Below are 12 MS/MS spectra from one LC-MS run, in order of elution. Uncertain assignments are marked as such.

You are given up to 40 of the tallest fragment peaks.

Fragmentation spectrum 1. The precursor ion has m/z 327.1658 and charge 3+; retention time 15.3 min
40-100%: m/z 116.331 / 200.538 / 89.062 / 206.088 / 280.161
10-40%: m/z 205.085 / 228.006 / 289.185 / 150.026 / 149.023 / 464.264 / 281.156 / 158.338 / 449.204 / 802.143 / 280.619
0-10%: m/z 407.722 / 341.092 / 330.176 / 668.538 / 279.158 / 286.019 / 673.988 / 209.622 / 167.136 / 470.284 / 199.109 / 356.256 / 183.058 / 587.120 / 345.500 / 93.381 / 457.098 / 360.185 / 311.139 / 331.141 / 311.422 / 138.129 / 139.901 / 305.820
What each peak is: nothing assigned
Potential peptides: unknown

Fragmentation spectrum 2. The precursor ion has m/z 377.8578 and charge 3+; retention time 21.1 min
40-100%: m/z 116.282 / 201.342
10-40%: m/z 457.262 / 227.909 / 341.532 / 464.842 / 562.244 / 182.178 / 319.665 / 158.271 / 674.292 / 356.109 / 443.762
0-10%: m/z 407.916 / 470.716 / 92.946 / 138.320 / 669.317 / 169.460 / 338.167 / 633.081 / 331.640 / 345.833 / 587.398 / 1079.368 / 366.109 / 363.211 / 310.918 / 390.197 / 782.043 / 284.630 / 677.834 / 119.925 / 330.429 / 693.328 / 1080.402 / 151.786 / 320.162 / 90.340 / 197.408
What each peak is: 390.197 (y4); 562.244 (y6); 338.167 (y7(2+))
Potential peptides:
#1 SLQGALGDAN(+0.98)GK: very low

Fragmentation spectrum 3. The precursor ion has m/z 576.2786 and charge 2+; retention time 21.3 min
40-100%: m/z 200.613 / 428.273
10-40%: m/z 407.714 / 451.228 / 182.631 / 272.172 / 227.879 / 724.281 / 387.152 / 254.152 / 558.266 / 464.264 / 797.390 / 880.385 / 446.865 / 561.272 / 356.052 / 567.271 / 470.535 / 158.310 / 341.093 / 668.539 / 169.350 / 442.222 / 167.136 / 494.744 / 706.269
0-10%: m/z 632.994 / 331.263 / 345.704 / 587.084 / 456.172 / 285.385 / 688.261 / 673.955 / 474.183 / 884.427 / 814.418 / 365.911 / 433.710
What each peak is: 272.172 (y2); 428.273 (y3); 814.418 (y7); 407.714 (y7(2+)); 451.228 (y8(2+)); 494.744 (y9(2+)); 724.281 (b7); 880.385 (b8); 797.390 (y7-NH3); 884.427 (y8-NH3); 442.222 (y8-H2O(2+)); 706.269 (b7-H2O); 567.271 (prec-H2O(2+)); 387.152 (internal PSSN(+0.98))
Potential peptides:
#1 YSSPSSN(+0.98)RPR: high
Calculated monoisotopic mass: 1150.5367 Da; Precursor mass error: +5.2 ppm

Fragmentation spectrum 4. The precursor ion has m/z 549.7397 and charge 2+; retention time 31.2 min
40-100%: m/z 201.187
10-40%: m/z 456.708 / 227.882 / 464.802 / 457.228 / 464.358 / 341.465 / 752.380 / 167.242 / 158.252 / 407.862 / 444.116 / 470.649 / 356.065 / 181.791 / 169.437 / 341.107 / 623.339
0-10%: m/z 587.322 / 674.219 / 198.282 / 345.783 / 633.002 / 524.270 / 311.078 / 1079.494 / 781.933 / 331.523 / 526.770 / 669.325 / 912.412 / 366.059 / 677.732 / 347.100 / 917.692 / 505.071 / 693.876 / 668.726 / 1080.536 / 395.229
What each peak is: 395.229 (y3); 524.270 (y4); 623.339 (y5); 752.380 (y6); 347.100 (b3)
Potential peptides:
#1 NAC[+58.0055]EVQ[+0.9840]TFK: medium

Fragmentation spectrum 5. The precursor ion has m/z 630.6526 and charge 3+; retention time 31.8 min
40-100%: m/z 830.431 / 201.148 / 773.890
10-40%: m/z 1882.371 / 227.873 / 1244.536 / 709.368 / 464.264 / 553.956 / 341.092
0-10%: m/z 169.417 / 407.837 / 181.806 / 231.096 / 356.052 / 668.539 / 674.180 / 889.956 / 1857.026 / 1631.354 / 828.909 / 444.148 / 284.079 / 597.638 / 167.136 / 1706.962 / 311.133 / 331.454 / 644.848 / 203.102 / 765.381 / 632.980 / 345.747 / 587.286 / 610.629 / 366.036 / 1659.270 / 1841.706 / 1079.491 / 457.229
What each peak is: 644.848 (y12(2+)); 709.368 (y13(2+)); 773.890 (y14(2+)); 830.431 (y15(2+)); 553.956 (y15(3+)); 231.096 (b2); 765.381 (y14-NH3(2+)); 203.102 (a2); 457.229 (internal LDEV)
Potential peptides:
#1 TEIEEAKPNGALDEVFK: medium

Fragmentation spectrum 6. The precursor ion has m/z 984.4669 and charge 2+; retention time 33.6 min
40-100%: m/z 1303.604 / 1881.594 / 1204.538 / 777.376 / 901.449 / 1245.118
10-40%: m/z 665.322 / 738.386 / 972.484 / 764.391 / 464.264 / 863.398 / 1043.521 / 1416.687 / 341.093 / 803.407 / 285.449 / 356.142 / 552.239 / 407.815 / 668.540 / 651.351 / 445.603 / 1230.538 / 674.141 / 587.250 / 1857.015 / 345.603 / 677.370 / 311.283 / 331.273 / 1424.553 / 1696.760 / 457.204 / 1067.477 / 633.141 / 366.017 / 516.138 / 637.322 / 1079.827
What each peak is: 651.351 (y5); 738.386 (y6); 901.449 (y7); 972.484 (y8); 1043.521 (y9); 1204.538 (y10); 1303.604 (y11); 1416.687 (y12); 777.376 (y13(2+)); 863.398 (y15(2+)); 552.239 (b5); 665.322 (b6); 764.391 (b7); 1067.477 (b10); 1230.538 (b11); 1696.760 (b15)
Potential peptides:
#1 IEGDHIVC[+58.0055]AAYSHELPR: fairly high
Source protein: Large ribosomal subunit protein uL18 (RpL5, O76190); Taxon: Bombyx mori

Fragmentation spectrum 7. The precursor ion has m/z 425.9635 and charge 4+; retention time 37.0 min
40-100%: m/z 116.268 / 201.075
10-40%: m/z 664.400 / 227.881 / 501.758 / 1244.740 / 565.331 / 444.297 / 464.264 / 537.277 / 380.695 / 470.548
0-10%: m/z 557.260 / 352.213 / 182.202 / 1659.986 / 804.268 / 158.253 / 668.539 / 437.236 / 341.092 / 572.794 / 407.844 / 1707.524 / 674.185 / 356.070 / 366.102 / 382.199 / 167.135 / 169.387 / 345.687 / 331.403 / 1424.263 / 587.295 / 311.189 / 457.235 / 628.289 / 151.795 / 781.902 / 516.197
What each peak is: 380.695 (y6(2+)); 437.236 (y7(2+)); 501.758 (y8(2+)); 537.277 (y9(2+)); 572.794 (y10(2+)); 382.199 (y10(3+)); 628.289 (b6)
Potential peptides:
#1 N(+0.98)QEAIAAEIGFFHPR: low
#2 NQ(+0.98)EAIAAEIGFFHPR: very low
Too few site-determining ions to place the modification firmly.

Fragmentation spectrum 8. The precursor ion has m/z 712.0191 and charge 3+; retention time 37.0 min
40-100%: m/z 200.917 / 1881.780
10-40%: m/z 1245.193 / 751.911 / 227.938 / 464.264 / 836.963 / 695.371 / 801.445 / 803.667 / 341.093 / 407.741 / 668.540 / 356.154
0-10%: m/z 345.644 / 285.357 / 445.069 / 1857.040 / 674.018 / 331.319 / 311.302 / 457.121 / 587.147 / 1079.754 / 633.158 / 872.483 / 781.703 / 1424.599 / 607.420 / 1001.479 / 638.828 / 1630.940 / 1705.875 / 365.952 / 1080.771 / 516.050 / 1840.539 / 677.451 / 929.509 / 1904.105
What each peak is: 1001.479 (y8); 638.828 (y10(2+)); 695.371 (y11(2+)); 751.911 (y12(2+)); 801.445 (y13(2+)); 836.963 (y14(2+)); 872.483 (y15(2+)); 929.509 (y16(2+))
Potential peptides:
#1 C[+58.0055]DNAAVILFKPDLDEQ[+0.9840]KR: medium

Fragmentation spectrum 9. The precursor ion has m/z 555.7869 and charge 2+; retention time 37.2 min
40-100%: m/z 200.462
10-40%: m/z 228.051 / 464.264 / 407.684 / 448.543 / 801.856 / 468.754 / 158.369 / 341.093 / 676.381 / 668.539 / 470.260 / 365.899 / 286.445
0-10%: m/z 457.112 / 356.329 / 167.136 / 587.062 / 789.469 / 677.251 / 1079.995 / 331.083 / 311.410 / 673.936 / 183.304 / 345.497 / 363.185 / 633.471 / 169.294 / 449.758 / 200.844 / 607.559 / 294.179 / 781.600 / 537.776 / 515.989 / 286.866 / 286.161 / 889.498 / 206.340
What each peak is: 363.185 (y3); 676.381 (y6); 789.469 (y7); 468.754 (y8(2+))
Potential peptides:
#1 SSM(+15.99)LSLITN(+0.98)K: medium

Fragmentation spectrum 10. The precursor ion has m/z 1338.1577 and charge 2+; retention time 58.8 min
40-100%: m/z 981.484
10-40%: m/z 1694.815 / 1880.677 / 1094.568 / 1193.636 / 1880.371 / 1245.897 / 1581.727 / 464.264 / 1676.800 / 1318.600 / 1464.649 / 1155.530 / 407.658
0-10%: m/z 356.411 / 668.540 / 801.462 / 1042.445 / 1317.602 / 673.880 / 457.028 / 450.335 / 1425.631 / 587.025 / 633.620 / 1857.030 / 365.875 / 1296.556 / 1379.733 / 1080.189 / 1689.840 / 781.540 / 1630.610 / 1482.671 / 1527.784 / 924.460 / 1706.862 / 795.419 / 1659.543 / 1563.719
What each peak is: 795.419 (y7); 924.460 (y8); 981.484 (y9); 1094.568 (y10); 1193.636 (y11); 1379.733 (y13); 1689.840 (y15); 1296.556 (b11); 1482.671 (b13); 1581.727 (b14); 1694.815 (b15); 1464.649 (b13-H2O); 1563.719 (b14-H2O); 1676.800 (b15-H2O)
Potential peptides:
#1 TDDVLAEQ(+0.98)LYM(+15.99)SVVIGEYETAIAK: medium

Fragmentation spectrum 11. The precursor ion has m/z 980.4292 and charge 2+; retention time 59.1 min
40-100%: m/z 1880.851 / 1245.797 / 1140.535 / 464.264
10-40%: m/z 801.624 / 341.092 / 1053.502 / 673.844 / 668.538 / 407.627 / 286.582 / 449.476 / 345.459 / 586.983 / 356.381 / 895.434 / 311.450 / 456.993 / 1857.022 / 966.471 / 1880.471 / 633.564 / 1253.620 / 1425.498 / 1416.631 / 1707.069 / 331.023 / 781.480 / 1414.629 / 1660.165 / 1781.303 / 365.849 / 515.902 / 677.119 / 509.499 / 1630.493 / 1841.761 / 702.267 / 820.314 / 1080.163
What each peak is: 895.434 (y7); 966.471 (y8); 1053.502 (y9); 1140.535 (y10); 1253.620 (y11); 1414.629 (y12); 820.314 (b7)
Potential peptides:
#1 LGDMQ[+0.9840]C[+58.0055]LSSATEQ[+0.9840]FLEK: fairly high

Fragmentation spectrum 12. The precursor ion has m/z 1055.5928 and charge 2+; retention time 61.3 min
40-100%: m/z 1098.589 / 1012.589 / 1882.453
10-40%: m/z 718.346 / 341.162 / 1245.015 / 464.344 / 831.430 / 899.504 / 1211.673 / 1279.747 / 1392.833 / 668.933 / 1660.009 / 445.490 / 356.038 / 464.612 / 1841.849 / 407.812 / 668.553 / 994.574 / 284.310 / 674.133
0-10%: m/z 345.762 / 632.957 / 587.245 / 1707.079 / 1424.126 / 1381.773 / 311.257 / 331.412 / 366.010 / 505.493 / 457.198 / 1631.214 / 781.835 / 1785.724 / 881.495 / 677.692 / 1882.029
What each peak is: nothing assigned
Potential peptides: unknown

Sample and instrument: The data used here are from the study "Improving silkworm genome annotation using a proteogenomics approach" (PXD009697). The biological material was derived from Bombyx mori. Digestion enzyme: trypsin. Spectra from LTQ Orbitrap.